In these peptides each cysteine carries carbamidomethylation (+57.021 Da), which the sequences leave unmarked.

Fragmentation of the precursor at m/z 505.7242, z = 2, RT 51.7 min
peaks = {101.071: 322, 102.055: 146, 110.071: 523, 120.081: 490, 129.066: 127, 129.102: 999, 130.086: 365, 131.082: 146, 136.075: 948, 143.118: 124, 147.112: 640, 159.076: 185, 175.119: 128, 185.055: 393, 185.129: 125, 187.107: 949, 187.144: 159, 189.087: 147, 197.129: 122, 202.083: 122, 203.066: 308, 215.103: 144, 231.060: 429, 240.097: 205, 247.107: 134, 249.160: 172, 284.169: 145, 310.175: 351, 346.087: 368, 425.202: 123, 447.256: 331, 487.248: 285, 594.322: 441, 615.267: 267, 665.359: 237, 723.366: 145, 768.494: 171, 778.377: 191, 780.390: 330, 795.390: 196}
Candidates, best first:
1. DDDAFSNVK (confidence 99%)
Molecular formula: C42H63N11O18; Error: -1.4 ppm; Matched intensity: 41%; Measured neutral mass: 1009.434 Da
Ion assignments: 147.112 is y1, 447.256 is y4, 594.322 is y5, 665.359 is y6, 780.390 is y7, 231.060 is b2, 346.087 is b3, 129.102 is y1-H2O, 130.086 is y1-NH3, 203.066 is a2, 120.081 is F immonium

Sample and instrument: The digest was prepared with trypsin. Fragmentation technique: HCD.